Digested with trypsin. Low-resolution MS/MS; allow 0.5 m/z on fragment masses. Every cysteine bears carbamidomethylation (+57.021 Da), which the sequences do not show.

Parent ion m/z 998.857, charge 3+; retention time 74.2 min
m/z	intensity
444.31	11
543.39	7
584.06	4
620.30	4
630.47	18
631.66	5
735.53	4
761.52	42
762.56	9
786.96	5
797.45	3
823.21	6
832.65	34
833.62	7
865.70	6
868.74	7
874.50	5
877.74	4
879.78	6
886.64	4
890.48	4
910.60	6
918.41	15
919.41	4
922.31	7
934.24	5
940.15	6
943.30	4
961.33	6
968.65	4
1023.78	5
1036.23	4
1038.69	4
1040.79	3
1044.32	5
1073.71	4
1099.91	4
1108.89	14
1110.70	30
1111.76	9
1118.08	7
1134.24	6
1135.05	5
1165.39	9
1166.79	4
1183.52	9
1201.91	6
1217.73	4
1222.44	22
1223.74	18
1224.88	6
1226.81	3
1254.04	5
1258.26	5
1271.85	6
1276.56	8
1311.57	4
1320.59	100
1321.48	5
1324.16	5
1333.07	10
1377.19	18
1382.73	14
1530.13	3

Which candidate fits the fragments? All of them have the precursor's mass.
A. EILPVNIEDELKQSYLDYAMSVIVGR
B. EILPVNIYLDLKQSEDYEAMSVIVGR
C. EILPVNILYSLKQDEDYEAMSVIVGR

Choose A, EILPVNIEDELKQSYLDYAMSVIVGR. Series b and y, matched ions: 23 for A, 17 for B and 17 for C.

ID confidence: almost certain
Annotated peaks:
y4+	444.31
y5+	543.39
y6+	630.47
y6+ isotope	631.66
y7+	761.52
y8+	832.65
y8+ isotope	833.62
y15++	865.70
b15++	886.64
b8-H2O+	890.48
y24+++	918.41
y16++	922.31
b16++	943.30
b9+	1023.78
y18++	1044.32
y19++ or b19-H2O++	1108.89
y10+	1110.70
y10+ isotope	1111.76
y20++	1165.39
b20++	1183.52
y21++	1222.44
y11+	1223.74
y11+ isotope	1224.88
b21++	1226.81
y22++	1271.85
y23++	1320.59
b23++	1333.07
y24++	1377.19